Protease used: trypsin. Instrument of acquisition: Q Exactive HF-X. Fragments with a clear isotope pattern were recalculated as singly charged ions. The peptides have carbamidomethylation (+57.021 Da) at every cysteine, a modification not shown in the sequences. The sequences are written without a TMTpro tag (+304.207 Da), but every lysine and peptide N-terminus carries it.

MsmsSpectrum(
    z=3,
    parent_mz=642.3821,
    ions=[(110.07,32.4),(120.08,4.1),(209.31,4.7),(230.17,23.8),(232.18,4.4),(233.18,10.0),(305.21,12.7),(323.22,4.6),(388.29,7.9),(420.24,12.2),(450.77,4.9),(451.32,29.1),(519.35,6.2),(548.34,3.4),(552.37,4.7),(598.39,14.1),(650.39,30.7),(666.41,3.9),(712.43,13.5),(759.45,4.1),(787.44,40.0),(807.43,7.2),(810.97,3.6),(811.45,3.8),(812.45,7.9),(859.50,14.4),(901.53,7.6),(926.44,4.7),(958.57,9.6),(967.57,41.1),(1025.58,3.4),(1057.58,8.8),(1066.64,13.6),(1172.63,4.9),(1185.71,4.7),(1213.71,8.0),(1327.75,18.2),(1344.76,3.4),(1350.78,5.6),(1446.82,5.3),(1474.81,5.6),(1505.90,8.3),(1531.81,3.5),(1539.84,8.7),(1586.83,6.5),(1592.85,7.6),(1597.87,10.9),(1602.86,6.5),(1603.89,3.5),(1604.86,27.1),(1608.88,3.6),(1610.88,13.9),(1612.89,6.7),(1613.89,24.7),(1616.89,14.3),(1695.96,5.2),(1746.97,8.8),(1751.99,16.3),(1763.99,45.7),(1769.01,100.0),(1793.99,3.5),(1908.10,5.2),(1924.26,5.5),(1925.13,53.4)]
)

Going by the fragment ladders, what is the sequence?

Since the precursor at m/z 642.3821 has charge 3+, its neutral mass is 1924.124 Da.

From a start of water plus a proton (19.018), the y ions read from the C-terminal end:
y1 451.32: +432.30 = K(+304.21)
y2 598.39: +147.07 = F
y3 712.43: +114.04 = N
y4 859.50: +147.07 = F
y5 958.57: +99.07 = V
y7 1505.90: +547.33 = a gap that may be D + K(+304.21) (this step gives no order)
Going from the last y ion to the whole peptide (MH+): 419.23 = D with the terminal +304.21

b ladder (N-terminus first), start = proton (1.007):
b1 420.24: +419.23 = D with the terminal +304.21
b3 967.57: +547.33 = a gap that may be D + K(+304.21) (this step gives no order)
b4 1066.64: +99.07 = V
b5 1213.71: +147.07 = F
b6 1327.75: +114.04 = N
b7 1474.81: +147.06 = F
Delta mass, final b ion to full peptide (MH+ minus water): 432.31 = K(+304.21)

Partial sequence: D<gap 547.33>VFNFK.

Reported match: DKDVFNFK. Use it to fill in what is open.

547.33 = K(tmtpro)D (calculated 547.329)
The whole peptide comes to 1924.124 Da, against 1924.124 measured.

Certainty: near certain, 99%
Fragment assignments: y1 +K = 451.32, y2 +F = 598.39, y3 +N = 712.43, y4 +F = 859.50, y5 +V = 958.57, y7 +KD = 1505.90, b1 +D = 420.24, b3 +KD = 967.57, b4 +V = 1066.64, b5 +F = 1213.71, b6 +N = 1327.75, b7 +F = 1474.81, a5 = 1185.71, a7 = 1446.82, precursor = 1925.13, imm F = 120.08, tag ion = 305.21